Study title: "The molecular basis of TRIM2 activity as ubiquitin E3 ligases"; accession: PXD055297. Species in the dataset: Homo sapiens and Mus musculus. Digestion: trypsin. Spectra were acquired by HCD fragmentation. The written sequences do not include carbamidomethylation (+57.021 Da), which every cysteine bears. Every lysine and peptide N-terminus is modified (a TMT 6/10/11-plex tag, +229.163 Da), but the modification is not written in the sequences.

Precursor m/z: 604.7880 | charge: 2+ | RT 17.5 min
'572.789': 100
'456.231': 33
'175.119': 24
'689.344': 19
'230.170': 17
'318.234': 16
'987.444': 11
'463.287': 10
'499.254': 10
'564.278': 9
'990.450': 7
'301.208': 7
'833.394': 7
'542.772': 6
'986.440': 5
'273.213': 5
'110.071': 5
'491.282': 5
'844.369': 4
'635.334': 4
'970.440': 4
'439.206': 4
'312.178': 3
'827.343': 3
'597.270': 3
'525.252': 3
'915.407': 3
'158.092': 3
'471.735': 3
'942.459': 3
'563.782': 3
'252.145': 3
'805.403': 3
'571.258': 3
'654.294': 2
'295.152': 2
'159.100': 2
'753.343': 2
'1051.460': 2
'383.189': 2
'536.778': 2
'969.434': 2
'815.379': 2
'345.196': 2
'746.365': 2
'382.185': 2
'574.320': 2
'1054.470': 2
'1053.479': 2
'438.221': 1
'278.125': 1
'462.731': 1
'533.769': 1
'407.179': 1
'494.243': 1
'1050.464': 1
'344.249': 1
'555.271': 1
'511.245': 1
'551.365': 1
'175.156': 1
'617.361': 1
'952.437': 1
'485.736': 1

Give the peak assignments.
175.119 [y1 +R], 312.178 [y2 +H], 456.231 [y4 +GS], 571.258 [y5 +D], 301.208 [b1 +A], 491.282 [b2 +W[Trp->Kynurenin]], 753.343 [b4 +M[Oxidation]D], 158.092 [y1-NH3], 295.152 [y2-NH3], 382.185 [y3-NH3], 438.221 [y4-H2O], 439.206 [y4-NH3], 654.294 [y6-CH4SO], 844.369 [y7-CH4SO], 574.320 [b3-CH4SO], 689.344 [b4-CH4SO], 746.365 [b5-CH4SO], 833.394 [b6-CH4SO], 273.213 [a1], 463.287 [a2], 572.789 [p-CH4SO++], 110.071 [imm H], 230.170 [cleaved tag]

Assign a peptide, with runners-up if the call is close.
AW[Trp->Kynurenin]M[Oxidation]DGSHR
Certainty: 0.90

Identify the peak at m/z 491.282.
At m/z 491.282: b2, corresponding to the first 2 residues (AW), charge 1+.

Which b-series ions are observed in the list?
b1, b2 and b4.

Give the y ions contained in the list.
y1, y2, y4 and y5.

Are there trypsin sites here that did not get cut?
Missed cleavages: none.